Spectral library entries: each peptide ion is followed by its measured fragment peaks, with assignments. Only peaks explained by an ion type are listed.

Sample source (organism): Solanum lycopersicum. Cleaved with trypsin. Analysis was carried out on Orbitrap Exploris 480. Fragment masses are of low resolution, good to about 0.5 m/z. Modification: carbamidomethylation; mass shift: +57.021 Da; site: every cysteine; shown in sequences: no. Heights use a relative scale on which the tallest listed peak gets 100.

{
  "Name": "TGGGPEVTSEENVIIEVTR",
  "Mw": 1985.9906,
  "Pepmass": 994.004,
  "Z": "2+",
  "peak_mz": [276.12, 375.17, 481.22, 499.23, 504.32, 570.26, 580.31, 598.25, 617.41, 730.47, 731.37, 829.55, 886.63, 943.63, 1072.59, 1073.57, 1201.74, 1202.64, 1270.66, 1288.63, 1289.63, 1372.67, 1389.73, 1390.74, 1488.78],
  "relInt": [9, 13, 15, 7, 15, 9, 9, 11, 15, 25, 10, 7, 7, 25, 23, 10, 15, 10, 7, 40, 31, 7, 100, 53, 14],
  "assignment": ["y2", "y3", "b6-H2O", "b6", "y4", "a7", "b7-H2O", "b7", "y5", "y6", "y6 M+1", "y7", "y16²⁺", "y8 or y18²⁺", "y9", "y9 M+1", "y10", "y10 M+1", "y11-H2O", "y11", "y11 M+1", "y12-NH3", "y12", "y12 M+1", "y13"]
}
Probability correct: 99%

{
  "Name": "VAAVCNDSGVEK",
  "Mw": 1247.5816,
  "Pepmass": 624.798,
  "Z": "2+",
  "peak_mz": [129.06, 143.13, 147.05, 171.10, 242.06, 258.12, 276.12, 313.21, 375.21, 432.33, 454.81, 473.15, 504.29, 519.33, 520.33, 615.29, 616.07, 634.28, 731.37, 748.34, 749.38, 891.32, 908.38, 909.39, 1007.43, 1008.43, 1078.49, 1079.51, 1149.50],
  "relInt": [7, 52, 7, 59, 46, 7, 9, 10, 6, 10, 12, 7, 8, 26, 7, 6, 11, 12, 5, 28, 6, 11, 100, 23, 36, 16, 37, 14, 11],
  "assignment": ["y1-H2O", "a2", "y1", "b2", "b3", "y2-H2O", "y2", "a4", "y3", "y4", "y8²⁺", "a5", "y9²⁺", "y5", "y5 M+1", "b6", "p-H2O²⁺", "y6", "y7-NH3", "y7", "y7 M+1", "y8-NH3", "y8", "y8 M+1", "y9", "y9 M+1", "y10", "y10 M+1", "y11"]
}
Probability correct: 99%